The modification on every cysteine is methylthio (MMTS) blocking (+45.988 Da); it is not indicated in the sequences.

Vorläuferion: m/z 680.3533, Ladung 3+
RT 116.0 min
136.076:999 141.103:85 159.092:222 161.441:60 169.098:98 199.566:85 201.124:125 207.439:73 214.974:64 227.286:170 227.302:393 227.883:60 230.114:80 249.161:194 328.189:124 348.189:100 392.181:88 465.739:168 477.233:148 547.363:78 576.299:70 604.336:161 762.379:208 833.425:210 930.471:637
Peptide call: YIDLVTQLYPAWVEGGSK
Assignment confidence: 90%
Also possible: -
PTMs: none; Precursor error: -1.5 ppm; Explained intensity: 75%; Neutral mass: 2038.038 Da; Stretches of unproven order: Y1-D3, L4-V5, T6-Y9, P10-A11, G15-K18
What each peak is: 348.189 y4, 477.233 y5 +E, 576.299 y6 +V, 762.379 y7 +W, 930.471 y9 +PA, 465.739 y9^2+, 392.181 b3 +YID, 604.336 b5 +LV, 230.114 y5-H2O^2+, 249.161 a2, 141.103 int PA-CO, 169.098 int PA, 201.124 int VT, 328.189 int DLV, 136.076 immonium Y, 159.092 immonium W

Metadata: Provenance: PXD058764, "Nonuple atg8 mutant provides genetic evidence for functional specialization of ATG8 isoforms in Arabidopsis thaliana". Derived from Arabidopsis thaliana. Recorded for this sample: strain: Col-0; material: seedlings, 7-day-old; extract: streptavidin pull-down of biotinylated proteins, on-bead trypsin digest. The peptides result from digestion with trypsin. MS2 spectra: HCD, acquired on Orbitrap Exploris 480.